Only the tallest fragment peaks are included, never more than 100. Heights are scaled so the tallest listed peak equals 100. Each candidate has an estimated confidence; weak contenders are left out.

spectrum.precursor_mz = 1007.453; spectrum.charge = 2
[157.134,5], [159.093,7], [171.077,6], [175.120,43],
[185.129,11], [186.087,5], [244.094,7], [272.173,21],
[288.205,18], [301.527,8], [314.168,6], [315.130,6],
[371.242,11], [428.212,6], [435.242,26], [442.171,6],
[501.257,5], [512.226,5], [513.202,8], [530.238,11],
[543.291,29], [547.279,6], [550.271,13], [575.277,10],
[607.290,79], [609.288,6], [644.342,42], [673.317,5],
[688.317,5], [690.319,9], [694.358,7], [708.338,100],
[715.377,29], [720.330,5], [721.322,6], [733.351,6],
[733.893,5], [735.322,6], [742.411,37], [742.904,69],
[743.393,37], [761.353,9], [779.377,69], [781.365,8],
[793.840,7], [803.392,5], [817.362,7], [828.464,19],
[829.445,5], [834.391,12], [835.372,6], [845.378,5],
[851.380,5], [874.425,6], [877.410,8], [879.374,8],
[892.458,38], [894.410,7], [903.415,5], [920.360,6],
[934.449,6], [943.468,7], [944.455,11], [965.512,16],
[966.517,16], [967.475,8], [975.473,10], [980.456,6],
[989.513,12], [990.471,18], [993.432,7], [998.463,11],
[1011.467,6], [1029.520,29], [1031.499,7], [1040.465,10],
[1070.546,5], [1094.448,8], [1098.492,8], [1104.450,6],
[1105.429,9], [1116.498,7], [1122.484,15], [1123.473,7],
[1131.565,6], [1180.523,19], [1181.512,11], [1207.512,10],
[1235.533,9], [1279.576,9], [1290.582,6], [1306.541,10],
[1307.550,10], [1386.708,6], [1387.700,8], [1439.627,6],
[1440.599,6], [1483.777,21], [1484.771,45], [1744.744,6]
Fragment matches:
y_1 +R	175.120
y_2 +L	288.205
y_3 +M[Oxidation]	435.242
y_4 +D	550.271
y_5 +G	607.290
y_6 +T	708.338
y_7 +A	779.377
y_8 +L	892.458
y_9 +H	1029.520
y_10 +C[Trioxidation]	1180.523
y_11 +V	1279.576
y_12 +C[Carbamidomethyl]	1439.627
y_13^2 +F	793.840
b_2 +LA	185.129
b_3 +E	314.168
b_4 +N	428.212
b_5 +F	575.277
b_6 +C[Carbamidomethyl]	735.322
b_7 +V	834.391
b_10 +C[Trioxidation]HL	1235.533
b_11 +A	1306.541
y_3-CH4SO	371.242
y_5-CH4SO	543.291
y_6-CH4SO	644.342
y_6-H2O	690.319
y_7-CH4SO	715.377
y_7-H2O	761.353
y_8-CH4SO	828.464
b_7-NH3	817.362
b_9-H2O	1104.450
b_9-NH3	1105.429
a_2	157.134
parent-H2O^2	998.463
int(EN)	244.094
int(AEN)	315.130
b_11+i	1307.550
Proposed peptide: LAENFC[Carbamidomethyl]VC[Trioxidation]HLATGDM[Oxidation]LR
Match probability: 90%
Elemental formula: C82H132N24O29S3
Monoisotopic mass: 2012.8754 Da
Intensity explained: 53%
Bond coverage: 15 of 16
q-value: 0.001

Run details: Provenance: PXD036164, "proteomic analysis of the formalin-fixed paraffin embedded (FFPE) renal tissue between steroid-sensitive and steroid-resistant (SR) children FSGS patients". Organism of origin: Homo sapiens. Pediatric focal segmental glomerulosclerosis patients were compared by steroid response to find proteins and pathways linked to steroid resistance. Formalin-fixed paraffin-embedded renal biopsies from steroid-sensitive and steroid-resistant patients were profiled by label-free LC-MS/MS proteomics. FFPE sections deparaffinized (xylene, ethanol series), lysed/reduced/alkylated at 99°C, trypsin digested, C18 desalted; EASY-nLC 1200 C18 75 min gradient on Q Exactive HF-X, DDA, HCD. Sample conditions: material: kidney biopsy, formalin-fixed paraffin-embedded; clinical group: focal segmental glomerulosclerosis (children). Cleavage enzyme: trypsin. Fragmentation was carried out by HCD.